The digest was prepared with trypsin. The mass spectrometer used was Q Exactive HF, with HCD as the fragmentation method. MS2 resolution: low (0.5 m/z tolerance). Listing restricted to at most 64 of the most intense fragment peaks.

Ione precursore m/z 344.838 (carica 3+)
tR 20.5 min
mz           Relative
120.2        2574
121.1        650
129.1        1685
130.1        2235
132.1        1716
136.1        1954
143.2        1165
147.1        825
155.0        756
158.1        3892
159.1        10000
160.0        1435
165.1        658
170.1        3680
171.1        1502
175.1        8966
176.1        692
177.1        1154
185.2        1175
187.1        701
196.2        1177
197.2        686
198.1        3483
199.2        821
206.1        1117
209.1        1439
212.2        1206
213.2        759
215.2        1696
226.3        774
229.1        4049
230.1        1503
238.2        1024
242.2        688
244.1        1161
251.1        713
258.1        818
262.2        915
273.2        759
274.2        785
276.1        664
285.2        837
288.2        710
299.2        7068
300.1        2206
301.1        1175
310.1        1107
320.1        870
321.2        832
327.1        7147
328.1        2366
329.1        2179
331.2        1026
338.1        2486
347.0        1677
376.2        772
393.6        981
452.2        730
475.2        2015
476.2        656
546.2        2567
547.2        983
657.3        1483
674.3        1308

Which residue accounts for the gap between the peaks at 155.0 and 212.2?
Peak-to-peak difference 57.2; matches glycine (G), residue mass 57.0.

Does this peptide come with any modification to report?
No, there is none to report.

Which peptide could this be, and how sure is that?
PGGFQAHYR
Confidence in the match: 0.99

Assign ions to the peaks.
175.1 [y1]; 338.1 [y2]; 475.2 [y3]; 546.2 [y4]; 674.3 [y5]; 155.0 [b2]; 212.2 [b3]; 244.1 [b5^2]; 320.1 [y2-H2O]; 120.2 [imm(F)]; 136.1 [imm(Y)]; 476.2 [y3 13C]; 547.2 [y4 13C]

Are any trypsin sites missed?
Zero.

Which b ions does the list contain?
b2, b3 and b5.

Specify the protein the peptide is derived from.
Sequestosome-1 (SQSTM1, Q13501), residues 60 to 68.

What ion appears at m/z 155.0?
The identity of the m/z 155.0 peak is b2: the first 2 residues (PG), charge 1+.